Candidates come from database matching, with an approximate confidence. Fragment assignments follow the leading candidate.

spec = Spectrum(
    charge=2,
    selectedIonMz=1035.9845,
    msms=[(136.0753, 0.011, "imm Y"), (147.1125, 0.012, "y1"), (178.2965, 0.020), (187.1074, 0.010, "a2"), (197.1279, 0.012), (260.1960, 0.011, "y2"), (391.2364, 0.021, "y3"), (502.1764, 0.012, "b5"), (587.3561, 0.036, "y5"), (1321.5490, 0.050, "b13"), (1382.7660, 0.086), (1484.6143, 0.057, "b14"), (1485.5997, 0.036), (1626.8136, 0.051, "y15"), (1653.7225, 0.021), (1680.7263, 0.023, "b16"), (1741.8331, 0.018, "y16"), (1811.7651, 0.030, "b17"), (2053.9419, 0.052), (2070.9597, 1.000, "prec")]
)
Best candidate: DVDDGLQAAEEVGYPVMIK + a sodium ion in place of a proton (+21.982 Da) (site open) (confidence 40%)
Precursor neutral mass: 2069.954 Da

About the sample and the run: Species: Homo sapiens. Recorded for this sample: strain: Jurkat T cells with Raji B cells; material: cell lysate; extract: Strep-Tactin affinity purification of PD-1 complexes. The proteins underwent trypsin digestion. The instrument used was Orbitrap Fusion Lumos. Peaks come from MaxQuant's processed lists, in which most multiply charged fragments are given as 1+.